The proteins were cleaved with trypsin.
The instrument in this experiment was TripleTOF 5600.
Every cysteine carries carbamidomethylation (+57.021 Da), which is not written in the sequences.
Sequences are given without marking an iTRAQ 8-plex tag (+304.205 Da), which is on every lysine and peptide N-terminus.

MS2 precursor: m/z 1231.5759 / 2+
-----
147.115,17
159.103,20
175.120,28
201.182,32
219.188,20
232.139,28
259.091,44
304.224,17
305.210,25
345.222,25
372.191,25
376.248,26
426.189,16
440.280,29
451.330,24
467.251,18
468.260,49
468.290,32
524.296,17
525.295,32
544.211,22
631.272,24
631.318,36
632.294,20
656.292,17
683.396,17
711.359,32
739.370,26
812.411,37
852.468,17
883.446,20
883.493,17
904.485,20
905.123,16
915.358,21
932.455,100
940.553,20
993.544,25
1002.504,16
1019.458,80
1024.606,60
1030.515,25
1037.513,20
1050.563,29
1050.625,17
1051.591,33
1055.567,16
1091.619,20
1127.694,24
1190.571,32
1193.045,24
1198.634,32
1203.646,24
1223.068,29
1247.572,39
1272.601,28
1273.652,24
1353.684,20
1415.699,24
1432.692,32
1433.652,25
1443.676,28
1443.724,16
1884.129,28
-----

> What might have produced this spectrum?
1) YGWTAFCGPVSPGFPAACGR, probability 0.99

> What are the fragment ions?
175.12 → y1
232.14 → y2
932.46 → y9
1019.46 → y10
1272.60 → y13
525.30 → b2
711.36 → b3
812.41 → b4
883.45 → b5
1030.52 → b6
1190.57 → b7
1247.57 → b8
1443.72 → b10
440.28 → a1
1415.70 → a10
1223.07 → parent-17^2
305.21 → intact tag

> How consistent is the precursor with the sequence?
Error in ppm: -9.8 (calculated m/z 1231.5880).

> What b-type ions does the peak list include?
b2, b3, b4, b5, b6, b7, b8 and b10.

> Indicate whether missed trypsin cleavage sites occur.
No missed sites.